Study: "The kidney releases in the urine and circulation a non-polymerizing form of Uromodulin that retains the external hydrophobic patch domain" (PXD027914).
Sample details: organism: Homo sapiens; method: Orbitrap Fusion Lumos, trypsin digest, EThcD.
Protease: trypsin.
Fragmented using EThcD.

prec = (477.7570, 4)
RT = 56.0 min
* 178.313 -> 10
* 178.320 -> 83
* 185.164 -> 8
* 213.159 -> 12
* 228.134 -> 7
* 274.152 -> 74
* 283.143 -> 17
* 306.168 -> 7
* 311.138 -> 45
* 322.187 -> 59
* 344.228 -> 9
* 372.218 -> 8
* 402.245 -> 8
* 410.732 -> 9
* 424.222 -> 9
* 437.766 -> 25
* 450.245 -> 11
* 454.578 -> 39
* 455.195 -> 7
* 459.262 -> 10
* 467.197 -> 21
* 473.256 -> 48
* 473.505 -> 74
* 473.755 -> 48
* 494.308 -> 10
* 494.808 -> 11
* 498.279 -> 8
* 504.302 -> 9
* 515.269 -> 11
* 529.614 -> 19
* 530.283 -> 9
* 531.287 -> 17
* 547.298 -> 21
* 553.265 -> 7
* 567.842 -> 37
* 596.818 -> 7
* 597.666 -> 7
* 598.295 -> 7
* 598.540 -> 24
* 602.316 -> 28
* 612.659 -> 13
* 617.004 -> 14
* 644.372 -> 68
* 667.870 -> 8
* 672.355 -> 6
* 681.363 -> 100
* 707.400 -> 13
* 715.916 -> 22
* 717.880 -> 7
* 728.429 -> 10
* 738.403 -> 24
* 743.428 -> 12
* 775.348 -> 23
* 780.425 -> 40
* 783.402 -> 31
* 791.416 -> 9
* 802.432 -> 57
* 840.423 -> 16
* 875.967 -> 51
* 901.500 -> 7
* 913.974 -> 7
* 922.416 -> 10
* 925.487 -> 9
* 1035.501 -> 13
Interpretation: VINKPAHPLFEDPQFR [99%]
Modifications: none
Elemental formula: C89H134N24O23
Monoisotopic mass: 1907.0054 Da
Error: -3.4 ppm
Intensity explained: 59%
Bond coverage: 9 of 15
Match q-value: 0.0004
Order taken from the database: V1-I2, K4-P8, E11-D12
Assignments: b12 2+ (681.363), y4 2+ (274.152), parent-NH3 4+ (473.505), y2 (322.187), c14 2+ (802.432), c15 2+ (875.967), parent-NH3 4+ 13C (473.755), parent-H2O 4+ (473.256), b12 3+ (454.578), c10 2+ (567.842), z13 2+ (783.402), c8 2+ (437.766), c13 2+ (738.403), z6 (775.348), y4 (547.298), b14 3+ (529.614), z14 2+ (840.423), z8 (1035.501), b2 (213.159), y3 (450.245), c9 2+ 13C (494.808), c9 2+ (494.308), z7 (922.416), c3 (344.228), y13 2+ (791.416), a2 (185.164), z2 (306.168), internal-IN (228.134), b12-H2O 2+ (672.355)